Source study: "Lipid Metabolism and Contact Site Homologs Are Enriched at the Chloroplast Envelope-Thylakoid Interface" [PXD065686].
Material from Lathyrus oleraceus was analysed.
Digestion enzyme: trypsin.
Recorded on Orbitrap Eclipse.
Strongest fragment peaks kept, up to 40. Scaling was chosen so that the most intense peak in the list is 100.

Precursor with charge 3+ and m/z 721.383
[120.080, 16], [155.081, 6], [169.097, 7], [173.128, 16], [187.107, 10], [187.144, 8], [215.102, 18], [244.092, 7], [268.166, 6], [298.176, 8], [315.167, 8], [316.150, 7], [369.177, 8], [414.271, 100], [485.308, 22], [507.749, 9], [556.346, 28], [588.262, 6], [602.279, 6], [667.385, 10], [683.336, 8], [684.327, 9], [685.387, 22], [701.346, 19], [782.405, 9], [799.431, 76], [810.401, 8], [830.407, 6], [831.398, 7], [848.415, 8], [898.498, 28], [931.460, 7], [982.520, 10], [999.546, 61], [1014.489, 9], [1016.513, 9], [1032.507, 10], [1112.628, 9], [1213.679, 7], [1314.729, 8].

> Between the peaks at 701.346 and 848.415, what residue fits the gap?
Observed 147.069, residue mass 147.068, matched to phenylalanine (F).

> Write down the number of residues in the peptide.
The peptide has 21 residues.

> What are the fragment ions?
414.271: y(4)+; 485.308: y(5)+; 556.346: y(6)+; 685.387: y(7)+; 799.431: y(8)+; 898.498: y(9)+; 999.546: y(10)+; 1112.628: y(11)+; 1213.679: y(12)+; 1314.729: y(13)+; 215.102: b(2)+; 316.150: b(3)+; 588.262: b(6)+; 701.346: b(7)+; 848.415: b(8)+; 782.405: y(8)-NH3+; 982.520: y(10)-NH3+; 369.177: b(4)-H2O+; 683.336: b(7)-H2O+; 684.327: b(7)-NH3+; 830.407: b(8)-H2O+; 931.460: b(9)-H2O+; 1032.507: b(10)-H2O+; 187.107: a(2)+; 155.081: PG internal; 169.097: AP internal; 244.092: NE internal; 268.166: PGL internal; 315.167: SNL internal; 120.080: F immonium

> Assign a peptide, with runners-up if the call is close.
VDTASNLFTTITVNEAAPGLK
Confidence: firm, 99%

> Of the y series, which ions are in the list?
y4, y5, y6, y7, y8, y9, y10, y11, y12 and y13.